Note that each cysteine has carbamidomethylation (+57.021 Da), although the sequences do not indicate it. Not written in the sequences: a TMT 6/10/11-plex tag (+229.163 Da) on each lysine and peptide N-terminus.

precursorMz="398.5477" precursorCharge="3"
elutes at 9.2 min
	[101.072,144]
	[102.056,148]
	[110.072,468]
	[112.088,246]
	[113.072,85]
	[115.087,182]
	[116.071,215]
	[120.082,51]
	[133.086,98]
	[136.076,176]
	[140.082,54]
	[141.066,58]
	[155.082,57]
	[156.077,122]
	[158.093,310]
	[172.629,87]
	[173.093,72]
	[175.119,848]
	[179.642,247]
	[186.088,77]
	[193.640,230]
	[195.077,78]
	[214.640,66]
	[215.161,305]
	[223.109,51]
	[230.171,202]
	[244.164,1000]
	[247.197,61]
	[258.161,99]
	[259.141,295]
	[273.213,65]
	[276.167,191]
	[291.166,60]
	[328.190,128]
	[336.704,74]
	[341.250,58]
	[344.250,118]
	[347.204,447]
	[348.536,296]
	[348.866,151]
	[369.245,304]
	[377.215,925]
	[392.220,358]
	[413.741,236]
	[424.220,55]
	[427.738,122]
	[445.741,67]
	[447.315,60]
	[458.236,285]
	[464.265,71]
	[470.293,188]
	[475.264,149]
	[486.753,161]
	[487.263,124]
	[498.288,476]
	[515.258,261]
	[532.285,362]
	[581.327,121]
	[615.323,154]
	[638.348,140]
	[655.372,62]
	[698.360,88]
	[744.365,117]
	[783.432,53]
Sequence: REM[Oxidation]GQATR
Confidence: secure
Formula: C44[13C]4H85N16[15N]O16S | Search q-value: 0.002 | Neutral mass: 1192.621 Da | Residues the ladder does not order: none
Fragment ions:
101.07: imm Q
102.06: imm E
112.09: imm R-NH3
158.09: y1-NH3
175.12: y1
193.64: b1++
230.17: whole tag
258.16: b2++
259.14: y2-NH3
276.17: y2
347.20: y3
377.22: prec-CH4SO+++
424.22: b5++
458.24: y4-NH3
475.26: y4
498.29: b2-NH3
515.26: y5-NH3
532.29: y5
615.32: y6-CH4SO
655.37: b4-CH4SO
744.37: y7-CH4SO
783.43: b5-CH4SO

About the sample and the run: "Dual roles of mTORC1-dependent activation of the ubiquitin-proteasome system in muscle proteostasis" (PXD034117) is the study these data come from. Sample origin: Mus musculus. Digestion was done with trypsin. Source instrument: Q Exactive HF.